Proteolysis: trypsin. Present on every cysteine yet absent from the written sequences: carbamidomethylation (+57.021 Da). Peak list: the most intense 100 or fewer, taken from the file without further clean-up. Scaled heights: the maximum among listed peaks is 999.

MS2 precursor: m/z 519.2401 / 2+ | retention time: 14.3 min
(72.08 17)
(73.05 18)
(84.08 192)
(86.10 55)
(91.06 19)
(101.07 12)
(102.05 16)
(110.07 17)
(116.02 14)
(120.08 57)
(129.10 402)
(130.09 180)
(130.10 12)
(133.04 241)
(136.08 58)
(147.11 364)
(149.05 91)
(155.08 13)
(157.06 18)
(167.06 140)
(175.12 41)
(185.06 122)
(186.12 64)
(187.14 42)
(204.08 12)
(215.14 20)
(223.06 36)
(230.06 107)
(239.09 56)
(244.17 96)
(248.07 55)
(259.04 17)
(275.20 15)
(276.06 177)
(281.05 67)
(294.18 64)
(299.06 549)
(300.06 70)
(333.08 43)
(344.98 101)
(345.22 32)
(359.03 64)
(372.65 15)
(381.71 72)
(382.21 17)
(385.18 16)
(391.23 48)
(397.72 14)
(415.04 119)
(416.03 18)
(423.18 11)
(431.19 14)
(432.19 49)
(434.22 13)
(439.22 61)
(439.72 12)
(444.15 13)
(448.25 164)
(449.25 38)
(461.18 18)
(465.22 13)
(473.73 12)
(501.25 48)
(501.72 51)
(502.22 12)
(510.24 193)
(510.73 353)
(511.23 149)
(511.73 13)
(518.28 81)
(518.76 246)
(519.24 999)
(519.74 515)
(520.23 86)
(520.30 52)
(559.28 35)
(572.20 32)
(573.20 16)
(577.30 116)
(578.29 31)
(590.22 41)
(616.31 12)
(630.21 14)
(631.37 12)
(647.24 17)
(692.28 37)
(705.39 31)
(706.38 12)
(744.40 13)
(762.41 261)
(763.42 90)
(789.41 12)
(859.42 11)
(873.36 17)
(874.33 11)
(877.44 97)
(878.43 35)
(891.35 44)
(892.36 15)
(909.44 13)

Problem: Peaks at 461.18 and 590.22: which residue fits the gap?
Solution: A residue mass of 129.04, that of glutamate (E), matches the observed gap of 129.04.

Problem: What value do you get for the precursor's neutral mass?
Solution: Using (m/z − 1.00728) × 2, the mass is 1036.466 Da.

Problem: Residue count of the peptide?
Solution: It contains 9 residues.

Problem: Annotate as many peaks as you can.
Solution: 84.08 Imm-K-NH3, 102.05 Imm-E, 120.08 Imm-F, 129.10 y1-H2O, 130.09 y1-NH3, 130.10 y1-H2O isotope, 133.04 a1, 147.11 y1, 155.08 int(GP), 186.12 int(GK), 248.07 a2, 276.06 b2, 294.18 y2, 333.08 b3, 372.65 b7++, 381.71 y7++, 382.21 y7++ isotope, 391.23 y3, 431.19 int(EGPF), 439.22 y8++, 439.72 y8++ isotope, 444.15 b4-NH3, 448.25 y4, 461.18 b4, 510.24 precursor-H2O++, 510.73 precursor-NH3++, 511.23 precursor-NH3++ isotope, 519.24 precursor++, 519.74 precursor++ isotope, 559.28 y5-H2O, 572.20 b5-H2O, 573.20 b5-H2O isotope, 577.30 y5, 590.22 b5, 630.21 b6-NH3, 647.24 b6, 705.39 y6, 744.40 y7-H2O, 762.41 y7, 763.42 y7 isotope, 859.42 y8-H2O, 873.36 b8-H2O, 874.33 b8-NH3, 877.44 y8, 891.35 b8, 892.36 b8 isotope

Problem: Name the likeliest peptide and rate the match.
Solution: CDGKEGPFK
Posterior probability: 99%

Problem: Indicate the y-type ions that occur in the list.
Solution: y1, y2, y3, y4, y5, y6, y7 and y8.

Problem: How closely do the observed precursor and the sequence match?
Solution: By calculation the m/z is 519.2397, which means an error of +0.8 ppm.